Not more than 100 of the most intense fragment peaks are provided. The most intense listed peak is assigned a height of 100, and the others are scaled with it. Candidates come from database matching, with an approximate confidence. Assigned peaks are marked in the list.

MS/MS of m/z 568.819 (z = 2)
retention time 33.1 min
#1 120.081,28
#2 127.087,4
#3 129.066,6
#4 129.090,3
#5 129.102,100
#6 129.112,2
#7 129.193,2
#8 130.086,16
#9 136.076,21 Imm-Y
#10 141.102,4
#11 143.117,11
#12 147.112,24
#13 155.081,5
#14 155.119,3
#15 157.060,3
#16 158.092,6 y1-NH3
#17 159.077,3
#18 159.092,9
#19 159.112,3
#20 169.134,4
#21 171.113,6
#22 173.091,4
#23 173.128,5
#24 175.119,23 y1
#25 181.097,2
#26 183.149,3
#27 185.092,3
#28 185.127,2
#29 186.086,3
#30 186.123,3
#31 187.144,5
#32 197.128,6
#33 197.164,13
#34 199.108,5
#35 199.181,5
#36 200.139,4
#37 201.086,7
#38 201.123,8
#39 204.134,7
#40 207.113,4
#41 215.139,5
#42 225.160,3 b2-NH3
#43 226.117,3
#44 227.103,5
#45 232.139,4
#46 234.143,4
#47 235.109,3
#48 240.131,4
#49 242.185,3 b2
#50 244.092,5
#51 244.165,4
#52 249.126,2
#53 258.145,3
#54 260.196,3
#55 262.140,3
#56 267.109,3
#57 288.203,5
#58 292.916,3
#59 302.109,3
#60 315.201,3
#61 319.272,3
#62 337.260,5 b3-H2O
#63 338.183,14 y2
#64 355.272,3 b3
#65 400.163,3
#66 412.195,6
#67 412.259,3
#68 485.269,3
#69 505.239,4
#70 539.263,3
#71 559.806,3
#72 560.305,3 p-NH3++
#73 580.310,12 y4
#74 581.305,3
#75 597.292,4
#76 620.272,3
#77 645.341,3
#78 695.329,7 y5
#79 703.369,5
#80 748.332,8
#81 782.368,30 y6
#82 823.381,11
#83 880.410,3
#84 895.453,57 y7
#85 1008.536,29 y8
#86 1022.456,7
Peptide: KLLSDLEYR (very high)
Elemental formula: C51H85N13O16 | Theoretical neutral mass: 1135.6237 Da | Cleavages seen: 7 of 8 | From protein: UPF0603 protein At1g54780, chloroplastic (At1g54780, Q9ZVL6) | Protein positions: 117-125 | Residues whose order the peaks leave open: L6-E7

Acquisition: Sample origin: Arabidopsis thaliana. Digested with trypsin. Mass spectrometer Orbitrap Exploris 480, fragmentation HCD.